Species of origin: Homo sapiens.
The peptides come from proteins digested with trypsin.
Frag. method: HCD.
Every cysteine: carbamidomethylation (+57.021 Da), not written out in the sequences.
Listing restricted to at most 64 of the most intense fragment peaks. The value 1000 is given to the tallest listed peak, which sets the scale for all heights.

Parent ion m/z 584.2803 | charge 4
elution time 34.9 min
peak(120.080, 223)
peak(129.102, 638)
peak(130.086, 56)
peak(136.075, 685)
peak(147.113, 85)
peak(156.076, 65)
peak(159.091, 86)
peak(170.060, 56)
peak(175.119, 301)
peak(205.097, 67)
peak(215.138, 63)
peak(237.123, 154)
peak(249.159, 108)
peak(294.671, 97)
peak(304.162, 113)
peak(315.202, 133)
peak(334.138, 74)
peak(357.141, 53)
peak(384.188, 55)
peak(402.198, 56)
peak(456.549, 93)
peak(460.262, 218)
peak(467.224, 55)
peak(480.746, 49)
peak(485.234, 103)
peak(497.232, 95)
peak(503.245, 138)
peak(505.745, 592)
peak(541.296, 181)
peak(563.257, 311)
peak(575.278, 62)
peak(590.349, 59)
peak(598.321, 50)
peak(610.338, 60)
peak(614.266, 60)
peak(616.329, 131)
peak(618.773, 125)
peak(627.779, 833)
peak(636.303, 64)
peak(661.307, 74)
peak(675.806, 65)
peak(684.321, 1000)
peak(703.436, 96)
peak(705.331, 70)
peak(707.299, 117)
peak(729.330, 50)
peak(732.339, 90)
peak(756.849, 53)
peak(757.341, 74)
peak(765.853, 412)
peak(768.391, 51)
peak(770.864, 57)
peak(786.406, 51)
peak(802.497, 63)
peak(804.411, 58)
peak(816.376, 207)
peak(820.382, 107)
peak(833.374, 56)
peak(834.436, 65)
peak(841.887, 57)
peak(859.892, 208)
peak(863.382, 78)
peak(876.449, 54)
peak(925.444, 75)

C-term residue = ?
R (arginine).

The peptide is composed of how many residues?
Residue count: 19.

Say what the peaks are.
175.119 is y1, 304.162 is y2, 460.262 is y3, 505.745 is y7^2, 563.257 is y8^2, 627.779 is y9^2, 684.321 is y10^2, 456.549 is y10^3, 765.853 is y11^2, 816.376 is y12^2, 859.892 is y13^2, 402.198 is b4, 503.245 is b5, 616.329 is b6, 804.411 is b8, 705.331 is y5-NH3, 497.232 is y7-NH3^2, 618.773 is y9-H2O^2, 675.806 is y10-NH3^2, 756.849 is y11-H2O^2, 757.341 is y11-NH3^2, 384.188 is b4-H2O, 485.234 is b5-H2O, 598.321 is b6-H2O, 215.138 is TL internal, 120.080 is immonium F, 136.075 is immonium Y

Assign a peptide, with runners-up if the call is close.
ADKSTLSTYLEDCKFDRER
Certainty: confident, 99%

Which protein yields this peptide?
COMM domain-containing protein 3 (COMMD3, Q9UBI1), residues 78 to 96.

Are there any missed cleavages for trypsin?
3, after K3, K14 and R17.

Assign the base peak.
That's y10^2 at m/z 684.321, in other words the last 10 residues (LEDCKFDRER), charge 2+.

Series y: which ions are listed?
y1, y2, y3, y7, y8, y9, y10, y11, y12 and y13.